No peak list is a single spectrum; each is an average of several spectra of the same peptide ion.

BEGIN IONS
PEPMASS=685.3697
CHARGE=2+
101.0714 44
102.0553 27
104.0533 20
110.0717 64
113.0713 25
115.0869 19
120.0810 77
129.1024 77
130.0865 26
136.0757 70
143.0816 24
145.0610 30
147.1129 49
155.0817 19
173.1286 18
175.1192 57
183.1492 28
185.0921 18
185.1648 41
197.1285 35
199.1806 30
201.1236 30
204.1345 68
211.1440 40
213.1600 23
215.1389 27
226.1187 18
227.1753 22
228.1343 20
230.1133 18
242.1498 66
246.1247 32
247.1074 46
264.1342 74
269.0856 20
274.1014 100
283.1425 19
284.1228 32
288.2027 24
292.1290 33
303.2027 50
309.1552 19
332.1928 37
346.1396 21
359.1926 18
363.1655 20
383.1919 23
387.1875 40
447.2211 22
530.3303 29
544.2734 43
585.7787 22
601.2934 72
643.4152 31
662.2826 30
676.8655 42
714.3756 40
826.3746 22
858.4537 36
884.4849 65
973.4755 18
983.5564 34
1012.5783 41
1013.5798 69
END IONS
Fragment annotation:
147.1129 y1
204.1345 y2
332.1928 y4
447.2211 y5
544.2734 y6
601.2934 y7
714.3756 y8
884.4849 y10
983.5564 y11
145.0610 b2
274.1014 b3
387.1875 b4
129.1024 y1-H2O
130.0865 y1-NH3
359.1926 a4
383.1919 int LGPN(deam)
102.0553 Imm-E
Candidate: SGEIVGLLGPN(deam)GAGK [99%]
Mods: deamidation on N11
Elemental formula: C59H100N16O21
Matched intensity: 33%
Taxon: Escherichia coli

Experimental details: The origin of the sample is Escherichia coli. Ion dissociation was performed by HCD.